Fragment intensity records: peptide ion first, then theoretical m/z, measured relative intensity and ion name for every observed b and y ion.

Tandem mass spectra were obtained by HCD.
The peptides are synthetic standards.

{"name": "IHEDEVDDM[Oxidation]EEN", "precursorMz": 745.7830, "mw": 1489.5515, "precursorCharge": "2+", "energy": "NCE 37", "masses": [133.061, 251.150, 262.103, 380.193, 419.682, 477.196, 495.220, 538.181, 624.262, 723.331, 838.358, 953.385, 1100.420, 1229.463], "heights": [69.8, 100.0, 4.9, 47.2, 5.0, 7.1, 28.3, 2.8, 68.7, 47.9, 26.8, 65.9, 14.8, 4.6], "assignment": ["y1+", "b2+", "y2+", "b3+", "b7++", "b8++", "b4+", "y4+", "b5+", "b6+", "b7+", "b8+", "b9+", "b10+"]}

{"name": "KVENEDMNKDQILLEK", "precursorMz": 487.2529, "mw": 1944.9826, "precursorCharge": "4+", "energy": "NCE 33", "masses": [147.113, 228.171, 251.665, 276.155, 300.653, 357.213, 358.167, 389.239, 471.256, 493.798, 502.324, 550.819, 600.299, 602.269, 615.408, 616.339, 666.298, 673.853, 715.326, 722.840, 743.466, 846.366, 858.493, 960.409, 986.588, 1088.504, 1100.631, 1203.531], "heights": [65.1, 16.5, 6.3, 61.1, 2.5, 23.4, 9.5, 87.7, 28.6, 14.1, 100.0, 37.8, 20.7, 24.4, 14.6, 25.9, 17.5, 19.4, 35.0, 3.2, 8.2, 6.4, 27.0, 9.1, 8.5, 2.1, 3.3, 1.8], "assignment": ["y1+", "b2+", "y4++", "y2+", "b5++", "b3+", "b6++", "y3+", "b4+", "y8++", "y4+", "y9++", "b5+", "b10++", "y5+", "y10++", "b11++", "y11++", "b6+", "b12++", "y6+", "b7+", "y7+", "b8+", "y8+", "b9+", "y9+", "b10+"]}

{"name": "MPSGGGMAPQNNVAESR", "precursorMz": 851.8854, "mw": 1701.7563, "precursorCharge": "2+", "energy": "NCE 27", "masses": [175.119, 229.101, 262.151, 462.231, 487.197, 507.752, 618.237, 689.275, 737.839, 786.365, 789.385, 1014.496, 1085.533, 1216.574, 1273.595, 1387.638, 1474.670], "heights": [3.5, 7.6, 11.0, 13.9, 9.0, 6.5, 15.5, 34.8, 4.2, 40.5, 7.8, 100.0, 29.4, 9.2, 8.5, 16.3, 14.0], "assignment": ["y1+", "b2+", "y2+", "y4+", "b6+", "y9++", "b7+", "b8+", "y15++", "y16++", "y7+", "y9+", "y10+", "y11+", "y12+", "y14+", "y15+"]}

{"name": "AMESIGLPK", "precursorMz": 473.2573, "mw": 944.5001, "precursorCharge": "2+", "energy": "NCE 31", "masses": [147.113, 203.085, 244.166, 332.127, 357.250, 414.271, 419.159, 437.739, 527.355, 614.387, 743.430, 874.470], "heights": [6.8, 29.2, 100.0, 3.3, 5.0, 22.0, 1.7, 3.2, 9.2, 44.7, 88.7, 6.1], "assignment": ["y1+", "b2+", "y2+", "b3+", "y3+", "y4+", "b4+", "y8++", "y5+", "y6+", "y7+", "y8+"]}